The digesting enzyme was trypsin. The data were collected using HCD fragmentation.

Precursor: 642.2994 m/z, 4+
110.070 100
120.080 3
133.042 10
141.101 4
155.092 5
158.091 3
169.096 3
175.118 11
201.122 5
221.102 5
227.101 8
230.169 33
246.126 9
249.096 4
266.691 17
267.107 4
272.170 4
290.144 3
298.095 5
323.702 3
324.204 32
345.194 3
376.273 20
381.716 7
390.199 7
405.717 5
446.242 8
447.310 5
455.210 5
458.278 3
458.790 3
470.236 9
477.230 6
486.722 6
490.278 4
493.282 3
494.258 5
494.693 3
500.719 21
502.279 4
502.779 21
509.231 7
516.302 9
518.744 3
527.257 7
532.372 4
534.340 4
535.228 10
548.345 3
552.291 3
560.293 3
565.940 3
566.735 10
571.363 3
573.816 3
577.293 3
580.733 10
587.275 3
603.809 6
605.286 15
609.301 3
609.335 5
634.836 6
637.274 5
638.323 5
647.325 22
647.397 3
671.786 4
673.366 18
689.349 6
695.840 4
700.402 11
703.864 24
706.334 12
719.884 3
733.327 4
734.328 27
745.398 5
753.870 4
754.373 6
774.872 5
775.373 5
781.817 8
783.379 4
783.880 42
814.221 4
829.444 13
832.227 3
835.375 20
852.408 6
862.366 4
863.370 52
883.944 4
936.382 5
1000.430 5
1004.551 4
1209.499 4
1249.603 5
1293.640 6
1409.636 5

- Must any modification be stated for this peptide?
  Yes, modified as follows: a TMT 6/10/11-plex tag on the N-terminus, carbamidomethylation on C1, carbamidomethylation on C7 and a TMT 6/10/11-plex tag on K17.

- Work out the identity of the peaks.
  376.273 -> y(1), 532.372 -> y(2), 266.691 -> y(2)++, 647.397 -> y(3), 324.204 -> y(3)++, 381.716 -> y(4)++, 446.242 -> y(5)++, 1004.551 -> y(6), 502.779 -> y(6)++, 560.293 -> y(7)++, 603.809 -> y(8)++, 1293.640 -> y(9), 647.325 -> y(9)++, 703.864 -> y(10)++, 783.880 -> y(11)++, 852.408 -> y(12)++, 390.199 -> b(1), 477.230 -> b(2), 605.286 -> b(3), 734.328 -> b(4), 863.370 -> b(5), 1000.430 -> b(6), 500.719 -> b(6)++, 580.733 -> b(7)++, 637.274 -> b(8)++, 781.817 -> b(11)++, 745.398 -> y(4)-NH3, 638.323 -> y(9)-H2O++, 774.872 -> y(11)-H2O++, 775.373 -> y(11)-NH3++, 587.275 -> b(3)-H2O, 671.786 -> b(9)-H2O++, 577.293 -> a(3), 706.334 -> a(4), 835.375 -> a(5), 201.122 -> LS internal, 249.096 -> EH-H2O internal, 267.107 -> EH internal, 298.095 -> HC[Carbamidomethyl] internal, 110.070 -> imm. H, 133.042 -> imm. C(cam), 230.169 -> intact tag

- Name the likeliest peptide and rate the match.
  [TMT6plex]-C[Carbamidomethyl]SQEEHC[Carbamidomethyl]LSSDLEDDRK[TMT6plex]
Estimated probability: 99%

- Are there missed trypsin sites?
  1 found, after R16.

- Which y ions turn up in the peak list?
  y1, y2, y3, y4, y5, y6, y7, y8, y9, y10, y11 and y12.

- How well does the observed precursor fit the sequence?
  Taking 642.3033 as the calculated m/z, the error equals -6.1 ppm.